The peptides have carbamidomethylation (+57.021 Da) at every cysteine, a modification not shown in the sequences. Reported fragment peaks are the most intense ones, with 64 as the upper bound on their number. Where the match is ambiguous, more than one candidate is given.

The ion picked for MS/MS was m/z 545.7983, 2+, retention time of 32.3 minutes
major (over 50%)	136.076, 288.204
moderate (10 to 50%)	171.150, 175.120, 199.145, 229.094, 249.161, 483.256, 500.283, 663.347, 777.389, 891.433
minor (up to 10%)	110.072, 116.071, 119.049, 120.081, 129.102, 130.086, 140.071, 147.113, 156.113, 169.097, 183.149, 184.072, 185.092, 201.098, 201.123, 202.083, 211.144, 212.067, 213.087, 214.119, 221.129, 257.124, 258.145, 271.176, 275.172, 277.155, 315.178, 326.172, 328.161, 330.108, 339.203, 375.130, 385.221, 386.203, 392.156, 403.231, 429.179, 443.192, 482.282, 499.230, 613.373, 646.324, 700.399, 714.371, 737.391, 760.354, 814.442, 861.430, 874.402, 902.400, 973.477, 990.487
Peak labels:
m/z 129.102: y1-H2O
m/z 130.086: y1-NH3
m/z 136.076: imm Y
m/z 147.113: y1
m/z 249.161: a2
m/z 258.145: y2-NH3
m/z 275.172: y2
m/z 277.155: b2
m/z 339.203: int(PLQ)
m/z 385.221: y3-H2O
m/z 386.203: y3-NH3
m/z 403.231: y3
m/z 613.373: y5
m/z 700.399: y6
m/z 814.442: y7
Sequence: YLNSPLQQK
Match confidence: moderate
Alternatives: YLNSLPQQK (very weak)
The peaks leave doubt about the order of one residue pair.
Neutral mass: 1089.582 Da
Likely also present: VVNNYPDIR/2 at m/z 545.29, with y1 175.120, b2 199.145, y2 288.204, y4 500.283, y5 663.347, y6 777.389, y7 891.433

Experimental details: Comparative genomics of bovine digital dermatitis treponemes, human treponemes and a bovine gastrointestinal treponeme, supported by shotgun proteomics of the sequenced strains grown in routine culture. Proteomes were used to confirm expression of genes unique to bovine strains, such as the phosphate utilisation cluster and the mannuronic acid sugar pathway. Sample conditions: material: cell pellet. Protein cleavage by trypsin. The mass spectrometer used for acquisition was Q Exactive.